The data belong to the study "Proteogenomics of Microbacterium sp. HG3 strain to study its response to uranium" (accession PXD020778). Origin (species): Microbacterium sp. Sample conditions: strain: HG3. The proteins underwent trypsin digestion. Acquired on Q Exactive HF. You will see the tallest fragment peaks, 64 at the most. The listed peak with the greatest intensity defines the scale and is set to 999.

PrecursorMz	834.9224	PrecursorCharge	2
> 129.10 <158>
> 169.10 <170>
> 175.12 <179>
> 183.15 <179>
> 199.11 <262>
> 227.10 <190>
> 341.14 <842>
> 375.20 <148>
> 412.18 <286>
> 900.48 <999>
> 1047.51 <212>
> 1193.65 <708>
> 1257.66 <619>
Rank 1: PENAPLM(+15.99)PVTIDAER - strong
Modified residues: oxidation on M7; Elemental formula: C71H117N19O25S; Calculated mass: 1667.8189 Da; Measured neutral mass: 1667.830 Da; Residues whose order the peaks leave open: P1-E2, P5-L6, P8-D12, A13-E14
Annotation:
internal AP	169.10
y1	175.12
a2	199.11
b2	227.10
b3	341.14
y3	375.20
b4	412.18
y8	900.48
y9	1047.51
y11-CH4SO	1193.65
y11	1257.66